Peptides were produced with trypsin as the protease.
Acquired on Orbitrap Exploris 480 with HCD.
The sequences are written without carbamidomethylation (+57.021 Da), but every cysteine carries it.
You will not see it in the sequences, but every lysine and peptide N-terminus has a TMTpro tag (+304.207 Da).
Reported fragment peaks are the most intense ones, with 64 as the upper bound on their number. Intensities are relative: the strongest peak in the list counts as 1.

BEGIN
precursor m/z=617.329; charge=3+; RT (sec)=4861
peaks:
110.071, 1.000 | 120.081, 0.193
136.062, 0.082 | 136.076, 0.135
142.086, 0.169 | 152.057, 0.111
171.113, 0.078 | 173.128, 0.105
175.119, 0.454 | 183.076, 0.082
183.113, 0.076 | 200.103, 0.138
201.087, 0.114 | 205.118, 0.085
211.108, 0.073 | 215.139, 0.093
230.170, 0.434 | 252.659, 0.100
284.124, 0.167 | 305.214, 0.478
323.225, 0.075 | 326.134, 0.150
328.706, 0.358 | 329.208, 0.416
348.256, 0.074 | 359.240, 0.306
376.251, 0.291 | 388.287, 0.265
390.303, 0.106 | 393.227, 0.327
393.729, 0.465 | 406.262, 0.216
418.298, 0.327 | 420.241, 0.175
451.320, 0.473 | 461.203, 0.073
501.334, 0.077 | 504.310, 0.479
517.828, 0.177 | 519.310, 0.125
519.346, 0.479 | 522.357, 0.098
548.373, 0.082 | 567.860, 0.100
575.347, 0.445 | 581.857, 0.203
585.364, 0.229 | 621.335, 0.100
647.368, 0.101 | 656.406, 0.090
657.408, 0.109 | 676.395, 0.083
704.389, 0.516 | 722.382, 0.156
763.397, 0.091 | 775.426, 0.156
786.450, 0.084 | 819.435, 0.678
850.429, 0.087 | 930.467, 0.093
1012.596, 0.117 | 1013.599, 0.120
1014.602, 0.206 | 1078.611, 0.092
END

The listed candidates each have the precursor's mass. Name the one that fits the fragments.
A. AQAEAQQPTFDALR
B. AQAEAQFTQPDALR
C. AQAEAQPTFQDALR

A.

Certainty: secure
Marked peaks:
- 175.119: y1
- 359.240: y3
- 621.335: y5
- 722.382: y6
- 819.435: y7
- 376.251: b1
- 504.310: b2
- 575.347: b3
- 704.389: b4
- 775.426: b5
- 930.467: y8-17
- 348.256: a1
- 676.395: a4
- 461.203: int. PTFD
- 120.081: immonium F
- 305.214: whole tag